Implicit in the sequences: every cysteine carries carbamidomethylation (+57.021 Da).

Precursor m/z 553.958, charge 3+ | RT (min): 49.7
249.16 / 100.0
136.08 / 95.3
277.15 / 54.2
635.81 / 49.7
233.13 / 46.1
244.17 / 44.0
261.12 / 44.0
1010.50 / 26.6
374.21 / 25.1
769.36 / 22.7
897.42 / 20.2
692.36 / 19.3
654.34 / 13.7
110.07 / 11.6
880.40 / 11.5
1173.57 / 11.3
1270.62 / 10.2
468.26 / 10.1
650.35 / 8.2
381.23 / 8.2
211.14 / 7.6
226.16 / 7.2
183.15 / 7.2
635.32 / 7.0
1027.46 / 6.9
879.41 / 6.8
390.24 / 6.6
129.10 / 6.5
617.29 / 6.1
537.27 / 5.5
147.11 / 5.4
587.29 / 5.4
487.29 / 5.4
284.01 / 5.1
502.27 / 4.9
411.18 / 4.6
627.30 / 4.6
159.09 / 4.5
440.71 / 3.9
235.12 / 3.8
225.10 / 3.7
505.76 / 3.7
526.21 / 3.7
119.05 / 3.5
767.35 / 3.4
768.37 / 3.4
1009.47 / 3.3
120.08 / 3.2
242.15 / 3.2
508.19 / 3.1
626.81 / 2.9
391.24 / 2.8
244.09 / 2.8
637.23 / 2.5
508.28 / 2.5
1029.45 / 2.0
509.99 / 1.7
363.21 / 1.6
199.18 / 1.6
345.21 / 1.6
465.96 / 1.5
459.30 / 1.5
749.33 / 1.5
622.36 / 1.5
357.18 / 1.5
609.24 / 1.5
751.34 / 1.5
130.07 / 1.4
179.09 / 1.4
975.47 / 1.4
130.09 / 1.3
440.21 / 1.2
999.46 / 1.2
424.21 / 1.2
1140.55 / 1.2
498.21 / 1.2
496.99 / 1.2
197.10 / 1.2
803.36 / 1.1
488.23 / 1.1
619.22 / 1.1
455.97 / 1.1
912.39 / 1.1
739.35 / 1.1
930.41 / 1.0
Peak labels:
147.11 → y1
244.17 → y2
381.23 → y3
468.26 → y4
769.36 → y6
897.42 → y7
1010.50 → y8
505.76 → y8(2+)
1173.57 → y9
587.29 → y9(2+)
1270.62 → y10
635.81 → y10(2+)
424.21 → y10(3+)
692.36 → y11(2+)
277.15 → b2
390.24 → b3
487.29 → b4
650.35 → b5
129.10 → y1-H2O
130.09 → y1-NH3
226.16 → y2-H2O
363.21 → y3-H2O
879.41 → y7-H2O
880.40 → y7-NH3
440.21 → y7-H2O(2+)
440.71 → y7-NH3(2+)
626.81 → y10-H2O(2+)
627.30 → y10-NH3(2+)
249.16 → a2
459.30 → a4
622.36 → a5
183.15 → int. LP-CO
197.10 → int. SH-CO
211.14 → int. LP
225.10 → int. SH
233.13 → int. PY-CO
235.12 → int. HP
242.15 → int. LQ
244.09 → int. QN[Deamidated]
261.12 → int. PY
357.18 → int. LQN[Deamidated]
374.21 → int. YLP
411.18 → int. WSH
502.27 → int. PYLQ
537.27 → int. YLPY
617.29 → int. PYLQN[Deamidated]
110.07 → imm H
136.08 → imm Y
159.09 → imm W
ID: IYLPYLQN[Deamidated]WSHPK, 0.98
Mods: deamidation on N8
Calculated monoisotopic mass: 1658.8457 Da
Explained intensity: 89%
From protein: Ubiquitin-conjugating enzyme E2 variant 3 (UEVLD, Q8IX04)
Species: Homo sapiens
Neutral mass: 1658.852 Da
Residues the ladder does not order: I1-Y2, N8-W9

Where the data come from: Origin (species): Homo sapiens. The digesting enzyme was trypsin. The peptide ions were fragmented by HCD.